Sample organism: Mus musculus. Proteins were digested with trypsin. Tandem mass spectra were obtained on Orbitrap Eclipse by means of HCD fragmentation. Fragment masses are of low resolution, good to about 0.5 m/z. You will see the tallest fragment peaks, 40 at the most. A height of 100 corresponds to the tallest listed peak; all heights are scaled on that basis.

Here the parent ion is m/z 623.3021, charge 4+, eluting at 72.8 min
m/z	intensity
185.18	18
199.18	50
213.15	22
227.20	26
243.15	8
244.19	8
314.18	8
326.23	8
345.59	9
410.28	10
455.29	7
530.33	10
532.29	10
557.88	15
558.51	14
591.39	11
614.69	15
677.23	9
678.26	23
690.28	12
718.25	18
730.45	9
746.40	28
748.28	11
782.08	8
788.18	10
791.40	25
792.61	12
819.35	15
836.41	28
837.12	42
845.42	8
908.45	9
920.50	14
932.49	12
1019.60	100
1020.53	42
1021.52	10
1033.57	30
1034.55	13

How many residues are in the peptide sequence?
The peptide is 21 residues long.

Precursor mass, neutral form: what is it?
Using (m/z − 1.00728) × 4, the mass is 2489.179 Da.

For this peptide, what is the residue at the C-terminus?
Lysine, i.e. K.

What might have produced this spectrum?
YRPDWTPDSTHLIC(+57.02)AFANTPK, 99%

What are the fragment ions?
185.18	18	unknown
199.18	50	unknown
213.15	22	unknown
227.20	26	unknown
243.15	8	unknown
244.19	8	y2
314.18	8	unknown
326.23	8	unknown
345.59	9	unknown
410.28	10	b6^2+
455.29	7	unknown
530.33	10	y5
532.29	10	b4
557.88	15	unknown
558.51	14	unknown
591.39	11	unknown
614.69	15	unknown
677.23	9	y6
678.26	23	unknown
690.28	12	a5
718.25	18	b5
730.45	9	y13^2+
746.40	28	unknown
748.28	11	y7
782.08	8	b20^3+
788.18	10	y14^2+
791.40	25	unknown
792.61	12	unknown
819.35	15	b6
836.41	28	y15^2+
837.12	42	unknown
845.42	8	unknown
908.45	9	y8
920.50	14	unknown
932.49	12	unknown
1019.60	100	unknown
1020.53	42	unknown
1021.52	10	unknown
1033.57	30	unknown
1034.55	13	unknown